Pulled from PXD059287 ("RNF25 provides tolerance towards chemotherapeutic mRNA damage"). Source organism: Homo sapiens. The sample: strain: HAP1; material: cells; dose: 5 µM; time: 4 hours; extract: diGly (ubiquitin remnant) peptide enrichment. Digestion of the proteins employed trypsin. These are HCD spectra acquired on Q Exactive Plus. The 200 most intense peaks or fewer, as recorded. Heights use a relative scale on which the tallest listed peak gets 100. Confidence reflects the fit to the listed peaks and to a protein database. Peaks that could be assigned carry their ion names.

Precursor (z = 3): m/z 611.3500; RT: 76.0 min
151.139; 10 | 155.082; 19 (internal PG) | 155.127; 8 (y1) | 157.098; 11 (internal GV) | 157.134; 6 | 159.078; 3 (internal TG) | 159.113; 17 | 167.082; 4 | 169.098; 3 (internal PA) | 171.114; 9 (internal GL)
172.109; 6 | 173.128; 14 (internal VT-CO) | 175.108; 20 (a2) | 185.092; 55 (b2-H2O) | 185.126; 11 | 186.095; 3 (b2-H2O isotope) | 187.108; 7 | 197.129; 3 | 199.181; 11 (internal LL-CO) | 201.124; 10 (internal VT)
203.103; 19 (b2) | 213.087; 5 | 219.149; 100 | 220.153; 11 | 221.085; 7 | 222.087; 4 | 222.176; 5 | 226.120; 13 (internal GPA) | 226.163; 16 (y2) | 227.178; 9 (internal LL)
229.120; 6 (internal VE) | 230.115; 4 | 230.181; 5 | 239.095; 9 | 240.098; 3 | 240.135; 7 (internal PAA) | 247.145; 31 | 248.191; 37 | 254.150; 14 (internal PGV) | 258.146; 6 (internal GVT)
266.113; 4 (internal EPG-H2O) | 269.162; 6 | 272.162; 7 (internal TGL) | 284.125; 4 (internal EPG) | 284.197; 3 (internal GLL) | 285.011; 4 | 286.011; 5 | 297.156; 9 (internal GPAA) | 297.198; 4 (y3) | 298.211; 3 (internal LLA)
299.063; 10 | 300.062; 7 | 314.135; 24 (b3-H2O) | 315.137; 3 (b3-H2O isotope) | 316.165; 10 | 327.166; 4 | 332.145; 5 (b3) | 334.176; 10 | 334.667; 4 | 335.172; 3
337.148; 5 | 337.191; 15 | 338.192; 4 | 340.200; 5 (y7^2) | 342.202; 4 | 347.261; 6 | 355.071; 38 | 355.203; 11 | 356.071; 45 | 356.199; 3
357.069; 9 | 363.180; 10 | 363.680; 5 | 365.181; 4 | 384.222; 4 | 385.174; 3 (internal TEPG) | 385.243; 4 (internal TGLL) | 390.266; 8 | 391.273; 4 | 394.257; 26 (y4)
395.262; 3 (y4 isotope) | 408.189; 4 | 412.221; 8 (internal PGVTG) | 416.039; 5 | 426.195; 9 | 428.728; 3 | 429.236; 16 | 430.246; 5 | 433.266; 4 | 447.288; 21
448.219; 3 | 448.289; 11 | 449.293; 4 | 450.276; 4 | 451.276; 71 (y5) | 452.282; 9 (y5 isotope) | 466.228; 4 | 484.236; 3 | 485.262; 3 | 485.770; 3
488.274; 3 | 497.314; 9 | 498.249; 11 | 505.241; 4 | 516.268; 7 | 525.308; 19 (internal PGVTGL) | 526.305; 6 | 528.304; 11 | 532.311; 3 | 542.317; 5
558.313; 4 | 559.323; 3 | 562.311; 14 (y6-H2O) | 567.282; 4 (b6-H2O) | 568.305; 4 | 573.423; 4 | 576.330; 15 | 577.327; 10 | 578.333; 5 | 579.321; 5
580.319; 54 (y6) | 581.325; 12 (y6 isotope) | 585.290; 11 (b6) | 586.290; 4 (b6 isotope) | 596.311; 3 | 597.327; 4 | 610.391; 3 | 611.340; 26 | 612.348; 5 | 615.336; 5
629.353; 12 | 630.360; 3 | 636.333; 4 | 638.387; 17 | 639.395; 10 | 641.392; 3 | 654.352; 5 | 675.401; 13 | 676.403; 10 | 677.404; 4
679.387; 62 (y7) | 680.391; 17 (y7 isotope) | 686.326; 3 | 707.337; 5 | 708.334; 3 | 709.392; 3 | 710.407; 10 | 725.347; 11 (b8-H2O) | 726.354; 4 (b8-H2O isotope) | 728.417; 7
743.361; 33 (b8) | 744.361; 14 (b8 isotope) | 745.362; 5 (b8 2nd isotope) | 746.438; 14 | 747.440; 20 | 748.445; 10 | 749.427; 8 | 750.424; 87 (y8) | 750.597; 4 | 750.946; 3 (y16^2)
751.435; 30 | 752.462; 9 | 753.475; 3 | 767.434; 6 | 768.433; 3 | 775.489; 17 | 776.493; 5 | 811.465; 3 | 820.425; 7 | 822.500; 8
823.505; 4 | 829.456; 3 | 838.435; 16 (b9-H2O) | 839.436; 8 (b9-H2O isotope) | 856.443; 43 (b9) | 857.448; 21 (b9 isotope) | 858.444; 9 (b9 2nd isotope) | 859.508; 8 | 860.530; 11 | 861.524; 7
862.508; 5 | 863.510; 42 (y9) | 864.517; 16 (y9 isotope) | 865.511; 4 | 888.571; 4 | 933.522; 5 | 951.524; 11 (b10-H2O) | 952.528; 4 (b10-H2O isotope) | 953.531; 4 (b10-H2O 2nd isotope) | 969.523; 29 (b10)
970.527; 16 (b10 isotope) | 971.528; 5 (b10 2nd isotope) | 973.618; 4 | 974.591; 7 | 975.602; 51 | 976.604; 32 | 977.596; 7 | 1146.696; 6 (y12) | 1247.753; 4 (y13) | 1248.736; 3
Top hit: TTEPGVTGLLLAVEGPAAK(+8.01) (confidence 0.99)
Modifications: a heavy SILAC label on K19; Chemical formula: C75[13C]6H138N18[15N]2O27; Calculated mass: 1831.0182 Da; Explained intensity: 47%; Cleavages seen: 15 of 18; Precursor neutral mass: 1831.028 Da; Residues the ladder does not order: P4-V6